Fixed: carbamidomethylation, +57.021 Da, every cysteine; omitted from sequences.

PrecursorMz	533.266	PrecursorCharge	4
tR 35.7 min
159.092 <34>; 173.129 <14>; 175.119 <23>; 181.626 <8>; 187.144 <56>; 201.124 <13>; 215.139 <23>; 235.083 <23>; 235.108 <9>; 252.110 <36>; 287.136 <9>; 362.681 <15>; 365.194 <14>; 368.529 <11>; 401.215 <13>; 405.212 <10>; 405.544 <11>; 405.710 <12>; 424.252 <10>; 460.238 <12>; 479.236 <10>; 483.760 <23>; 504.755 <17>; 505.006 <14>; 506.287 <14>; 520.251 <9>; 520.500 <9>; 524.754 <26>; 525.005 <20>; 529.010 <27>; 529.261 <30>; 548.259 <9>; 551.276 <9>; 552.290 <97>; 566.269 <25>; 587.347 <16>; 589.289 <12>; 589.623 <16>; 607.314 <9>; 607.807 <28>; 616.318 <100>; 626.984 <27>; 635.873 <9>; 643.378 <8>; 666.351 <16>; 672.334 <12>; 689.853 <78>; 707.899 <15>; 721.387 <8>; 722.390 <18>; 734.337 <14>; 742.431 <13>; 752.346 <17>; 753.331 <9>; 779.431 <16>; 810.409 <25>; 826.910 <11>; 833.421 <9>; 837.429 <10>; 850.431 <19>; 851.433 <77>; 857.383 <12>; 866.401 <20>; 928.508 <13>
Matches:
1. NHLNSWFQHRPPGASPER [0.99]
Modified residues: none; Chemical formula: C94H136N32O26; Calculated monoisotopic mass: 2129.0304 Da; Backbone bonds with an ion: 12 of 17; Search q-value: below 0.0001
Fragment ions:
- W immonium, 159.092
- y1, 175.119
- b2-NH3, 235.083
- b2, 252.110
- y2-NH3, 287.136
- b3, 365.194
- y10+++, 368.529
- y3, 401.215
- y8++, 405.710
- y12+++, 460.238
- b4, 479.236
- y9++, 483.760
- y17++++, 504.755
- y17++++ iso1, 505.006
- prec-NH3++++, 529.010
- prec-NH3++++ iso1, 529.261
- b5-H2O, 548.259
- y14+++, 551.276
- y10++, 552.290
- b5, 566.269
- y15+++, 589.289
- y15+++ iso1, 589.623
- y11-H2O++, 607.314
- y11-NH3++, 607.807
- y11++, 616.318
- y16+++, 626.984
- y12++, 689.853
- b6-H2O, 734.337
- b6, 752.346
- y8, 810.409

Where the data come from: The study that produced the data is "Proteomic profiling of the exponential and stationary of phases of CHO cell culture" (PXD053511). The sample comes from Cricetulus griseus. The proteins were cleaved with trypsin. MS/MS on Orbitrap Eclipse, fragmentation by HCD.